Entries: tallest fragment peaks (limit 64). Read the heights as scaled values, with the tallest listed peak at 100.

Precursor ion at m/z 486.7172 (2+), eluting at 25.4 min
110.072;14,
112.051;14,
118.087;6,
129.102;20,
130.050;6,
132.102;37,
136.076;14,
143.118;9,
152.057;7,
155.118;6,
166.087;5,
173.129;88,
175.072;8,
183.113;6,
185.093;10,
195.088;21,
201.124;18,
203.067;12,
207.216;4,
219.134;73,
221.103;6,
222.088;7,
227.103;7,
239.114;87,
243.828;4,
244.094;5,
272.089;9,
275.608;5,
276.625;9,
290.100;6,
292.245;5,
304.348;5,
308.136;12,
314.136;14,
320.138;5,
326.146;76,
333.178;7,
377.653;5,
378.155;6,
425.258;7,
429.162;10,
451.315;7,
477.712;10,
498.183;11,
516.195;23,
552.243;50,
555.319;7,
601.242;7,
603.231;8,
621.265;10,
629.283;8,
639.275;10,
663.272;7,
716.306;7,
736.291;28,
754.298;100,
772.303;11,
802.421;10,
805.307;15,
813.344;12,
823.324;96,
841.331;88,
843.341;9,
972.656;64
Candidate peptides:
1. THSPESDSI, 0.99
Chemical formula: C39H61N11O18 | Calculated monoisotopic mass: 971.4196 Da | Share of listed intensity explained: 67% | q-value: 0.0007 | Measured neutral mass: 971.420 Da | Residues whose order the peaks leave open: T1-H2, P4-E5
What each peak is: b7 = 754.298, b8-H2O = 823.324, b8 = 841.331, b2 = 239.114, b3 = 326.146, y2 = 219.134, b5 = 552.243, y1 = 132.102, b7-H2O = 736.291, internal PESDS = 516.195, y2-H2O = 201.124, internal SPE = 314.136, imm(H) = 110.072, internal SD = 203.067, b3-H2O = 308.136, b6 = 639.275, precursor-H2O(2+) = 477.712, b6-H2O = 621.265, internal PESD = 429.162, internal SP = 185.093, internal SDS-H2O = 272.089, b5(2+) = 276.625, internal SD-CO = 175.072, y6-H2O = 629.283, y7-H2O = 716.306, internal PE = 227.103, b2-H2O = 221.103, internal SDS = 290.100, b7(2+) = 377.653, b6(2+) = 320.138

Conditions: Organism(s): Homo sapiens. Protease treatment was omitted before the peptides were measured. These spectra were measured on Orbitrap Ascend.